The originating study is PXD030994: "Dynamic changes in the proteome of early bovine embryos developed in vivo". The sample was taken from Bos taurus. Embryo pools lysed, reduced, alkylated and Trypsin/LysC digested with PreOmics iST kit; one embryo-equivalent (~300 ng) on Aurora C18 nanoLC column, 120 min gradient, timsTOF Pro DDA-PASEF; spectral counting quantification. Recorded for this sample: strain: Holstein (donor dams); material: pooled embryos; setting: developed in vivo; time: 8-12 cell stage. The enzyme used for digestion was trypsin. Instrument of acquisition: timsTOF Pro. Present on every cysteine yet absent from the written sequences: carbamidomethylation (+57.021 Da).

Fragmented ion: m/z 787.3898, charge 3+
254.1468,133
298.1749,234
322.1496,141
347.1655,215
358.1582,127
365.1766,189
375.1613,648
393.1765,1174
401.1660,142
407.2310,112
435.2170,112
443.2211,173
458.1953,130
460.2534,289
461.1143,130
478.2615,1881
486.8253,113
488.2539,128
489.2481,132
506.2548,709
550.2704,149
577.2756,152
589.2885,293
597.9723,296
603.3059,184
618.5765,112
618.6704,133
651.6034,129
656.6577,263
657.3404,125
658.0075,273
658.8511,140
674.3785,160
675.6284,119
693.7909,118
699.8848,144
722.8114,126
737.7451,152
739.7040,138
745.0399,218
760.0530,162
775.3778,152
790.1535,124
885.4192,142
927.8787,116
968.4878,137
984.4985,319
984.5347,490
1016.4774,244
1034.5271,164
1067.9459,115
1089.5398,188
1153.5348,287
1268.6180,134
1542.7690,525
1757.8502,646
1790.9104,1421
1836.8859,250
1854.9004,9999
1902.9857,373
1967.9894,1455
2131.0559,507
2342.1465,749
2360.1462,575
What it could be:
  AGTYLPQSYLIHEHM[Oxidation]VITDR (0.90)
PTMs: oxidation on M15 | Calculated monoisotopic mass: 2359.1631 Da | Source protein: Integral membrane protein 2B (ITM2B, Q3T0P7) | Protein's organism: Bos taurus | Stretches of unproven order: A1-T3, Q7-S8, Y9-I11, E13-M15, V16-R20
Ions assigned:
254.1468,133 none
298.1749,234 none
322.1496,141 none
347.1655,215 none
358.1582,127 none
365.1766,189 none
375.1613,648 b4-H2O
393.1765,1174 b4
401.1660,142 none
407.2310,112 none
435.2170,112 y7-H2O^2+
443.2211,173 none
458.1953,130 none
460.2534,289 none
461.1143,130 none
478.2615,1881 a5
486.8253,113 none
488.2539,128 b5-H2O
489.2481,132 none
506.2548,709 b5
550.2704,149 none
577.2756,152 y9^2+
589.2885,293 none
597.9723,296 none
603.3059,184 b6
618.5765,112 none
618.6704,133 none
651.6034,129 none
656.6577,263 none
657.3404,125 none
658.0075,273 none
658.8511,140 none
674.3785,160 none
675.6284,119 none
693.7909,118 none
699.8848,144 none
722.8114,126 none
737.7451,152 none
739.7040,138 none
745.0399,218 none
760.0530,162 none
775.3778,152 none
790.1535,124 none
885.4192,142 none
927.8787,116 none
968.4878,137 none
984.4985,319 y16^2+
984.5347,490 none
1016.4774,244 y8
1034.5271,164 none
1067.9459,115 none
1089.5398,188 y9-CH4SO
1153.5348,287 y9
1268.6180,134 none
1542.7690,525 y12
1757.8502,646 b15
1790.9104,1421 y15-CH4SO
1836.8859,250 y15-H2O
1854.9004,9999 y15
1902.9857,373 none
1967.9894,1455 y16
2131.0559,507 y17
2342.1465,749 none
2360.1462,575 precursor